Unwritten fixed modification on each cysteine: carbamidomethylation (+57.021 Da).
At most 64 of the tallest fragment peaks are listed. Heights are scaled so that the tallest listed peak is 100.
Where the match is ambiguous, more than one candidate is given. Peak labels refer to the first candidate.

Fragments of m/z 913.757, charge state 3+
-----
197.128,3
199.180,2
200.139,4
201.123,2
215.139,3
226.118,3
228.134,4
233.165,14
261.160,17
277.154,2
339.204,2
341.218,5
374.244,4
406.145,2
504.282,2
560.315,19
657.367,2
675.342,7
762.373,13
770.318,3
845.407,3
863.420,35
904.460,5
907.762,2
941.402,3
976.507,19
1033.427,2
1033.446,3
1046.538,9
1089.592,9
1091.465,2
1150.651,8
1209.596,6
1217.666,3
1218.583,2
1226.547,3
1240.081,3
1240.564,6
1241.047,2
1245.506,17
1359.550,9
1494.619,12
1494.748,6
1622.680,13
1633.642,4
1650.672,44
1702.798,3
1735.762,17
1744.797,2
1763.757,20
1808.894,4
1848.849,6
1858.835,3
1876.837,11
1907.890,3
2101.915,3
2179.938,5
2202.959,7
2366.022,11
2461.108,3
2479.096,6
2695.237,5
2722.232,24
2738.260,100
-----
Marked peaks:
internal-IT-H2O: 197.128
internal-NI-CO: 200.139
internal-IT: 215.139
internal-NI: 228.134
a2: 233.165
b2: 261.160
internal-LY: 277.154
b3: 374.244
y5: 560.315
y6: 675.342
y7: 762.373
y8-H2O: 845.407
y8: 863.420
parent-H2O³⁺: 907.762
y9: 976.507
y10: 1089.592
b10: 1245.506
b11: 1359.550
y13: 1494.748
a13: 1622.680
b13-NH3: 1633.642
b13: 1650.672
a14: 1735.762
y15: 1744.797
b14: 1763.757
a15: 1848.849
y16: 1858.835
b15: 1876.837
y18: 2101.915
b18: 2179.938
y19: 2202.959
y20: 2366.022
y21-H2O: 2461.108
y21: 2479.096
Candidate: FLLYTNENPDNYQLITSDASNIR + a calcium ion in place of two protons (+37.947 Da) (site open) (90%)

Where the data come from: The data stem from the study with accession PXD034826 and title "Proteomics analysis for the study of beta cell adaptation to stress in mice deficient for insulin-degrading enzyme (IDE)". The sample was taken from Mus musculus. Sample details: strain: NOD; material: pancreatic islets. Proteolysis was carried out with trypsin. The mass spectrometer used for acquisition was timsTOF. Charge deconvolution was applied to those fragments whose charge was readable.